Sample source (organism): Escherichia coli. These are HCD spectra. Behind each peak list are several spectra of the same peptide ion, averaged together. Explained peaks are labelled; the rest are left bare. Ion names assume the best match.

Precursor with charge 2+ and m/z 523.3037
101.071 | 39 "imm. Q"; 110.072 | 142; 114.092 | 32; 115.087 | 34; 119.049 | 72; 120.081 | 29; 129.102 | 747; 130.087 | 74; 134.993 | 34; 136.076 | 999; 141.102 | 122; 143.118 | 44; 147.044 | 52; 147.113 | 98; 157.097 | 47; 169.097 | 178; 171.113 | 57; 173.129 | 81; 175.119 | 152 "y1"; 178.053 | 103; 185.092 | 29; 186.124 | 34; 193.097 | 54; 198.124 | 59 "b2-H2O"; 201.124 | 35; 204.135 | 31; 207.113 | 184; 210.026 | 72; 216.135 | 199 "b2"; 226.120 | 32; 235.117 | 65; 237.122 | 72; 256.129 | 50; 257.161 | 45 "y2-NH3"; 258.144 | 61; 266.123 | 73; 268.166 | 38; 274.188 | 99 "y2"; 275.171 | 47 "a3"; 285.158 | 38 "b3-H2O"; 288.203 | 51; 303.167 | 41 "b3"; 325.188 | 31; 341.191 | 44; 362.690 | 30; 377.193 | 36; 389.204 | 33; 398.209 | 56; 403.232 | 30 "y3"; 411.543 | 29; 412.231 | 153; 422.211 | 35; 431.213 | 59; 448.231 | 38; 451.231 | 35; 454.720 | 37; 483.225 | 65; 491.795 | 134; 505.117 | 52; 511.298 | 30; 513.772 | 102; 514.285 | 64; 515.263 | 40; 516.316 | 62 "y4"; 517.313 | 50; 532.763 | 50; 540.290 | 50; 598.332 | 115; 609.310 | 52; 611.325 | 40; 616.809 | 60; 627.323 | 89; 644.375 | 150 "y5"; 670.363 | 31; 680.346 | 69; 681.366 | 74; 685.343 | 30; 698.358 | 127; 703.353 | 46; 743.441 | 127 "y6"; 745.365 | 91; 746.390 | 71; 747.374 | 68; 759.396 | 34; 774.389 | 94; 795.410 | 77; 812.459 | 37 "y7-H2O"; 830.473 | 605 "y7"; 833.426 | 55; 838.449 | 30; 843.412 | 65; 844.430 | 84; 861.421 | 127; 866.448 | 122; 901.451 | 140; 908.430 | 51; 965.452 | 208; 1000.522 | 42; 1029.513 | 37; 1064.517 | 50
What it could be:
1. SKSVQIEVR - 99%
Chemical formula: C44H80N14O15
Monoisotopic mass: 1044.5928 Da
Cleavages seen: 7 of 8
Stretches of unproven order: S1-K2